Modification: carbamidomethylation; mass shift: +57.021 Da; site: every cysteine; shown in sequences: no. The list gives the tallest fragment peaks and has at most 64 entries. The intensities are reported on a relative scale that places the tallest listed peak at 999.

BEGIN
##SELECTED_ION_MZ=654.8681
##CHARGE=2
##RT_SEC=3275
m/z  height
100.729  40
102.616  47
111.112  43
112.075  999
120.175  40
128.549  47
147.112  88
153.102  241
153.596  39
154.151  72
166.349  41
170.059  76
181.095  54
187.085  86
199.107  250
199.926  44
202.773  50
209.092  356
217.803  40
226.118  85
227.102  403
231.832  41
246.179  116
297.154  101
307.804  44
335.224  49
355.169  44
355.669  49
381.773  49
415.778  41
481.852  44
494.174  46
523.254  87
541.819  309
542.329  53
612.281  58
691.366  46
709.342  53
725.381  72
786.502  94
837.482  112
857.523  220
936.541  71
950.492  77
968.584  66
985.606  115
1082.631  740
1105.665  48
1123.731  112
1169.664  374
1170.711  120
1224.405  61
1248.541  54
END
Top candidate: (+42.01)-PSPQAWLQLVK
Estimated confidence: almost certain
Formula: C62H97N15O16
Theoretical neutral mass: 1307.7238 Da
Bond coverage: 8 of 10
Protein match: E3 ubiquitin-protein ligase RNF213 (RNF213, Q63HN8)
Residues: 3877-3887
Species: Homo sapiens
Observed mass: 1307.722 Da
Annotation:
112.075,a1
1082.631,y9
227.102,b2
1169.664,y10
209.092,b2-H2O
541.819,y9 2+
199.107,a2
857.523,y7
246.179,y2
297.154,int(PQA)
786.502,y6
147.112,y1
523.254,b5
226.118,int(PQ)
950.492,b8
709.342,b6

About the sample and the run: Sample: Homo sapiens. Protease for the digest: trypsin. Tandem mass spectra were obtained by HCD.